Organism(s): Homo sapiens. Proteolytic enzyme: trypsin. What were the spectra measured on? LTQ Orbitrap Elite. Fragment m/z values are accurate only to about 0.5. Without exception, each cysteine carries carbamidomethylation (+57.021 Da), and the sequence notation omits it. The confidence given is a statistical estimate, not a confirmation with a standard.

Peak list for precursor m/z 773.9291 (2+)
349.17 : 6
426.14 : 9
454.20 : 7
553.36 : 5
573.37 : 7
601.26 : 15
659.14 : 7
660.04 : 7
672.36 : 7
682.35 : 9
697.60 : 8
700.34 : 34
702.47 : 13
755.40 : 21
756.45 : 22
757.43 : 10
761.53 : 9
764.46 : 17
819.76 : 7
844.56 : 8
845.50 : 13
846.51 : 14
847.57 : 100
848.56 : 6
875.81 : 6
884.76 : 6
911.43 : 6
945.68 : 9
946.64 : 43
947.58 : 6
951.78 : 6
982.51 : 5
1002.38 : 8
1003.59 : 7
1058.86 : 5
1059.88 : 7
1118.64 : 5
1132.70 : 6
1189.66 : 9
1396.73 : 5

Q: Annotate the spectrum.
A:
847.57,y7
946.64,y8
1132.70,y9
1189.66,y10
660.04,y11^2
601.26,b5
700.34,b6
1396.73,b12
682.35,b6-18
573.37,a5
672.36,a6
848.56,y7+i
947.58,y8+i

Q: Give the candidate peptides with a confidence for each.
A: {"LDEGWVPLEIMIK(+4)": "99%"}

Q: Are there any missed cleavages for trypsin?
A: No missed sites.

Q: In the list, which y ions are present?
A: y7, y8, y9, y10 and y11.

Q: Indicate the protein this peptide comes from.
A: Lupus La protein (SSB, P05455), residues 42 to 54.